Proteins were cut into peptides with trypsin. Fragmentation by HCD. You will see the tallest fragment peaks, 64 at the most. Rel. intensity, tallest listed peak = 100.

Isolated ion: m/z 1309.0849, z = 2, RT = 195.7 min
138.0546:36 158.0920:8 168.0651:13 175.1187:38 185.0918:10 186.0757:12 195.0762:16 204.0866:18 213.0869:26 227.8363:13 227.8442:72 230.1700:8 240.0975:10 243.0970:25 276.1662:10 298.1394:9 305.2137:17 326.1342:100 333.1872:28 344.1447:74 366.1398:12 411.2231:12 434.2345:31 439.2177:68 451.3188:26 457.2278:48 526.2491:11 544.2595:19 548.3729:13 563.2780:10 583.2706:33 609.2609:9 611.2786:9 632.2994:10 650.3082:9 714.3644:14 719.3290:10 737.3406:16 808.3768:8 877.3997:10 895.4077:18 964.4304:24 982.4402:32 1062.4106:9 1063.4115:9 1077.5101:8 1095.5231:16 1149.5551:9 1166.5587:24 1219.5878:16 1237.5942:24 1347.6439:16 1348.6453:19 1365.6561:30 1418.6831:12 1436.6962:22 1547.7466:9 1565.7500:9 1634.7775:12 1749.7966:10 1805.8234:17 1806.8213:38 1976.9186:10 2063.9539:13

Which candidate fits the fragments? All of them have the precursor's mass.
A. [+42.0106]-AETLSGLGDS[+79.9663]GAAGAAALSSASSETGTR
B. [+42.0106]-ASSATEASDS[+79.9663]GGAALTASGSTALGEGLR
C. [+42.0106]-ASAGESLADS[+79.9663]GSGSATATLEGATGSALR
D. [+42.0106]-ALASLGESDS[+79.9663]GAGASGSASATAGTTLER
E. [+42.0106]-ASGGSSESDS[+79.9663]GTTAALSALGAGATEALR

Selected: A, [+42.0106]-AETLSGLGDS[+79.9663]GAAGAAALSSASSETGTR.

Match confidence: 0.99
Assigned peaks: 326.1342 b3-H2O; 344.1447 b3; 439.2177 b4-H2O; 457.2278 b4; 175.1187 y1; 583.2706 b6-H2O; 982.4402 y10; 434.2345 y4; 1365.6561 y15; 333.1872 y3; 243.0970 b2; 1166.5587 y12; 1237.5942 y13; 964.4304 y10-H2O; 1436.6962 y16; 1348.6453 y15-H2O M+1; 544.2595 b5; 895.4077 y9; 1805.8234 y21-H3PO4; 1095.5231 y11; 1219.5878 y13-H2O; 737.3406 y7; 1347.6439 y15-H2O; 714.3644 b7; 1418.6831 y16-H2O; 526.2491 b5-H2O; 276.1662 y2; 877.3997 y9-H2O; 632.2994 y6-H2O; 563.2780 y5; 719.3290 y7-H2O; 650.3082 y6; 158.0920 y1-NH3; 1077.5101 y11-H2O; 808.3768 y8